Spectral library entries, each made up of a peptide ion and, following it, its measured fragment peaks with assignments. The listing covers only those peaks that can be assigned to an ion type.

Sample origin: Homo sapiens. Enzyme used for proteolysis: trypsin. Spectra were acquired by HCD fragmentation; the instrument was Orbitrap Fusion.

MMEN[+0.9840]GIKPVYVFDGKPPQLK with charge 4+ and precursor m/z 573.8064
[120.082,46] immonium F
[129.103,66] y1-H2O
[136.077,26] immonium Y
[147.114,12] y1
[169.135,9] internal-PV-CO
[186.125,15] internal-GK
[197.130,6] internal-PV
[233.098,9] internal-ME-CO
[235.095,33] a2
[260.199,6] y2
[261.092,12] internal-ME
[263.091,16] b2
[263.142,6] internal-VY
[291.688,13] y5++
[360.193,10] internal-PVY
[384.244,7] y7++
[485.314,8] y4
[515.297,11] y9++
[564.834,25] y10++
[582.368,100] y5
[634.363,12] y17+++
[646.363,7] y11++
[677.378,17] y18+++
[721.061,22] y19+++
[744.422,16] y13++
[744.926,16] y13++ 13C
[767.482,14] y7
[808.466,8] y14++
[882.512,17] y8
[1029.582,20] y9
Estimated confidence: highly likely, 90%